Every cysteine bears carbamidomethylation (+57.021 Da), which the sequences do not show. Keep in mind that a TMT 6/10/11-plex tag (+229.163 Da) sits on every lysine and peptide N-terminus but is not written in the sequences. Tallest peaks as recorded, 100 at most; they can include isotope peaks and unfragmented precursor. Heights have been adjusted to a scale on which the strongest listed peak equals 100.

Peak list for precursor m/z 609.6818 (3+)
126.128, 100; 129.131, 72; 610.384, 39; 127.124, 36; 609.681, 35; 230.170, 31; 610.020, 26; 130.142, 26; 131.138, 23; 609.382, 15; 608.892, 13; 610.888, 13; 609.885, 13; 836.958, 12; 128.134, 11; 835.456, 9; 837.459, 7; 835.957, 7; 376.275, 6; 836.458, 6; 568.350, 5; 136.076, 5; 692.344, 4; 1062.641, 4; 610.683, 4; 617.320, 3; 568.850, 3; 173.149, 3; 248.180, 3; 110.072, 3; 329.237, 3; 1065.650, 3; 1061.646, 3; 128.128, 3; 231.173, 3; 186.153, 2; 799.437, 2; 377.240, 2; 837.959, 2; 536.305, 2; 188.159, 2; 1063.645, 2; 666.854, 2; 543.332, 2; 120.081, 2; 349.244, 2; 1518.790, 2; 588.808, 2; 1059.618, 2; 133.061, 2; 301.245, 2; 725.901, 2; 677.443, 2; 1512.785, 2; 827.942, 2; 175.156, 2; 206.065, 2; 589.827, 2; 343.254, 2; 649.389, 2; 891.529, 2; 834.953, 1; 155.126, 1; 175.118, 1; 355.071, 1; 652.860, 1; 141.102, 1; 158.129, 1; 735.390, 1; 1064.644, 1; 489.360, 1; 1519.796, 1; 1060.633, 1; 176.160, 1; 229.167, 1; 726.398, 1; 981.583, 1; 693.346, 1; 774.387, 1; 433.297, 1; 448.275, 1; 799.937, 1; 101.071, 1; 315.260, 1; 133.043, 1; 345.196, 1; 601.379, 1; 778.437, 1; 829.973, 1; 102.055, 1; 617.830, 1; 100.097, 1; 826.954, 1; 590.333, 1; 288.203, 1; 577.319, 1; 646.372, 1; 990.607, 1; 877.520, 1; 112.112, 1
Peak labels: imm E (102.055), imm F (120.081), reporter (126.128), reporter (127.124), reporter (128.128), reporter (128.134), reporter (129.131), reporter (130.142), reporter (131.138), imm C(cam) (133.043), tag ion (230.170), tag ion M+1 (231.173), a1 (349.244), y1 (376.275), b1 (377.240), b2 (448.275), y2 (536.305), y5++ (568.350), y5++ M+1 (568.850), b3 (577.319), b6++ (589.827), b6++ M+1 (590.333), precursor+++ (609.681), precursor+++ M+1 (610.020), b7++ (646.372), y3 (649.389), b4 (692.344), b4 M+1 (693.346), y8++ (725.901), y8++ M+1 (726.398), y4 (778.437)
Assignment: FAEDKEICK
Est. probability: 0.99
Chemical formula: C73[13C]12H138N15[15N]3O23S | Matched intensity: 63% | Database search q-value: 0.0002 | From protein: Albumin (ALB, P35747) | Termini: one end was not made by the enzyme | Residues the ladder does not order: none

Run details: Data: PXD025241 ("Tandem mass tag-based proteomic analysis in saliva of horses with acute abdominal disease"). The specimen is from Equus caballus. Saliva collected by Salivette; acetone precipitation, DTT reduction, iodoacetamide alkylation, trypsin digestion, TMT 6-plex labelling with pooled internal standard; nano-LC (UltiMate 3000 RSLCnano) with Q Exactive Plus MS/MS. Recorded for this sample: material: saliva; mixed conditions: acute abdominal disease and healthy horses with pooled internal standard. Proteins were subjected to digestion with trypsin. Spectra were acquired on Q Exactive Plus.